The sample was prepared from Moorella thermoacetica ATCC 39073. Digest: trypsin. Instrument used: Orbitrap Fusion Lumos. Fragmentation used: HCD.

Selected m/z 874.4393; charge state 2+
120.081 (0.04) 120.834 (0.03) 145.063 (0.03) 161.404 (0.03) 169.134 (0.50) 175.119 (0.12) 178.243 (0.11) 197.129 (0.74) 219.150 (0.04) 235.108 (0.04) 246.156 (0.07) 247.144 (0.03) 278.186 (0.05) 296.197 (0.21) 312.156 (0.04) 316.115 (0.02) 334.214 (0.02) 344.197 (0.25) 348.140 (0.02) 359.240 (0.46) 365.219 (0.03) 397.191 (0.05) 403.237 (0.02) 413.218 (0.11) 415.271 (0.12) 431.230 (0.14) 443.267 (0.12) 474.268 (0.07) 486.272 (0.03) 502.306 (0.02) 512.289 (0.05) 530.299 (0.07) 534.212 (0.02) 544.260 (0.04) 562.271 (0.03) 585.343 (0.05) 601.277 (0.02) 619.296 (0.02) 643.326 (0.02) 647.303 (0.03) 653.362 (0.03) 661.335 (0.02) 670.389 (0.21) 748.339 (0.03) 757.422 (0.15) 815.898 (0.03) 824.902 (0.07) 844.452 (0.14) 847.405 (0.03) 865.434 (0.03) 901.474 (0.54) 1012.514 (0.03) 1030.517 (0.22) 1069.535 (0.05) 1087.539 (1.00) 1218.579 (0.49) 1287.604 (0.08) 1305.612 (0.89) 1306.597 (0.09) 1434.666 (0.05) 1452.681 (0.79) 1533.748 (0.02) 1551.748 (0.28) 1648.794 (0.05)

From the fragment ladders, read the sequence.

With a charge of 2+, the precursor at m/z 874.4393 amounts to 1746.864 Da as a neutral molecule.

y ladder as read from the C-terminus, with water plus a proton (19.018) as the base:
y1 175.119: +156.101 = R
y2 246.156: +71.037 = A
y3 359.240: +113.084 = L/I
y4 474.268: +115.028 = D
y6 670.389: +196.121 = a gap consistent with P + V
y7 757.422: +87.033 = S
y8 844.452: +87.030 = S
y9 901.474: +57.022 = G
y10 1030.517: +129.043 = E
y11 1087.539: +57.022 = G
y12 1218.579: +131.040 = M
y13 1305.612: +87.033 = S
y14 1452.681: +147.069 = F
y15 1551.748: +99.067 = V
y16 1648.794: +97.046 = P
What remains between the final y ion and the whole peptide (MH+)? 99.08 = V

The b series is read from the N-terminus and starts from a proton (1.007):
b2 197.129: +196.122 = a gap consistent with P + V
b3 296.197: +99.068 = V
b4 443.267: +147.070 = F
b5 530.299: +87.032 = S
b6 661.335: +131.036 = M
b(n) 847.405: +186.070 = a gap consistent with W, or A + D, or E + G

That gives VPVFSMGEGSS{196.121}DLAR; these steps do not settle the rest. L is written for L/I.

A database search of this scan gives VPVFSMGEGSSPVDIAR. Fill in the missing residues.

PV accounts for the 196.121 gap (calc. 196.121).
Whole peptide: calculated 1746.861 Da, measured 1746.864.

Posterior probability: 99%
Annotation:
120.08 → imm(F)
169.13 → a2+
175.12 → y1+
197.13 → b2+
219.15 → int VF-CO
235.11 → int FS
246.16 → y2+
247.14 → int VF
278.19 → b3-H2O+
296.20 → b3+
312.16 → int PVD
344.20 → int PVF
359.24 → y3+
415.27 → a4+
431.23 → int PVFS
443.27 → b4+
474.27 → y4+
502.31 → a5+
512.29 → b5-H2O+
530.30 → b5+
562.27 → int PVFSM
601.28 → y12-NH3++
619.30 → int PVFSMG
643.33 → b6-H2O+
653.36 → y6-NH3+
661.34 → b6+
670.39 → y6+
757.42 → y7+
815.90 → y16-H2O++
824.90 → y16++
844.45 → y8+
847.41 → b8+
865.43 → p-H2O++
901.47 → y9+
1012.51 → y10-H2O+
1030.52 → y10+
1069.54 → y11-H2O+
1087.54 → y11+
1218.58 → y12+
1287.60 → y13-H2O+
1305.61 → y13+
1434.67 → y14-H2O+
1452.68 → y14+
1533.75 → y15-H2O+
1551.75 → y15+
1648.79 → y16+